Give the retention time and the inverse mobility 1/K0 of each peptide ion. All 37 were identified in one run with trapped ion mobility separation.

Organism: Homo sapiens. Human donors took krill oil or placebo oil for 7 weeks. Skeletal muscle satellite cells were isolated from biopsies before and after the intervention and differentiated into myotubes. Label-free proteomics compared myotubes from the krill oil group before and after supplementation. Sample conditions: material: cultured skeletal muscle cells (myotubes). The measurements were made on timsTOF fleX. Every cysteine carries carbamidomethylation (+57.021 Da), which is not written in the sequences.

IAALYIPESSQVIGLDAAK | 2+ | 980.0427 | 43.8 min | 1.058
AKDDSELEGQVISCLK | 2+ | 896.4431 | 26.3 min | 1.000
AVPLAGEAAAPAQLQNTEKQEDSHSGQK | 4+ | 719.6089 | 20.1 min | 0.898
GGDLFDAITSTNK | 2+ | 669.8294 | 32.9 min | 0.872
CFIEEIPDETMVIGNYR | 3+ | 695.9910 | 45.1 min | 0.879
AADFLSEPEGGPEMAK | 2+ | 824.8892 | 27.2 min | 0.950
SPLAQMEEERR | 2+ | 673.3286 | 13.2 min | 0.881
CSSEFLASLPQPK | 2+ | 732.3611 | 31.2 min | 0.907
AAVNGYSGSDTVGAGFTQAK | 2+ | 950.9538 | 21.7 min | 1.012
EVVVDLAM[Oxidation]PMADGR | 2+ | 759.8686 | 30.7 min | 0.912
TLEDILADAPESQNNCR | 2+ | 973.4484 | 32.0 min | 1.035
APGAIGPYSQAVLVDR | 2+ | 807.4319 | 29.6 min | 0.960
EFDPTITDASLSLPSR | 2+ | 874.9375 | 37.8 min | 0.988
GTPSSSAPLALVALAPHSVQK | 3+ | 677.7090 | 35.0 min | 0.900
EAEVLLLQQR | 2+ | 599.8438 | 27.0 min | 0.866
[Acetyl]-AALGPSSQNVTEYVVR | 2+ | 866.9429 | 37.9 min | 1.043
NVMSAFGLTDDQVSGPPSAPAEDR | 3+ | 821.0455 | 37.6 min | 0.881
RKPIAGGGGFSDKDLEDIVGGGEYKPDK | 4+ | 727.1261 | 26.0 min | 0.909
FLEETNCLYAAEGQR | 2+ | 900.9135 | 27.1 min | 0.988
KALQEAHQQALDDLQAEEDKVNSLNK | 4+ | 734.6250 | 25.7 min | 0.906
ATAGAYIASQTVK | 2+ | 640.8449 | 16.3 min | 0.905
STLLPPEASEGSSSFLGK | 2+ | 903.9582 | 33.7 min | 1.004
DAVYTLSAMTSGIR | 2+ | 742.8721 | 37.9 min | 0.922
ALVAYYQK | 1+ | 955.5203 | 16.4 min | 1.269
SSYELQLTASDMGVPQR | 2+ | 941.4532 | 32.2 min | 1.032
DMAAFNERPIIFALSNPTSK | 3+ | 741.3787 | 44.7 min | 0.887
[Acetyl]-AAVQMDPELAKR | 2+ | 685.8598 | 24.2 min | 0.893
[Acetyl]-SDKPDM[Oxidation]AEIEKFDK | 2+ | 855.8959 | 17.9 min | 0.974
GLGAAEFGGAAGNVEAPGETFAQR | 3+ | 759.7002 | 32.5 min | 0.923
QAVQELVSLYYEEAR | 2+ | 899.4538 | 41.7 min | 1.003
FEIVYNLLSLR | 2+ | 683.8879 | 52.3 min | 0.874
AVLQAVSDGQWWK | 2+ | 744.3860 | 36.1 min | 0.918
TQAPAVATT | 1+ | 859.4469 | 12.6 min | 1.200
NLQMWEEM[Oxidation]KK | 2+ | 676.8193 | 15.6 min | 0.899
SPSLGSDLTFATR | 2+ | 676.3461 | 29.5 min | 0.881
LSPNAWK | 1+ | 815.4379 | 14.2 min | 1.189
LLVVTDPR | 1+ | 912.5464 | 21.2 min | 1.267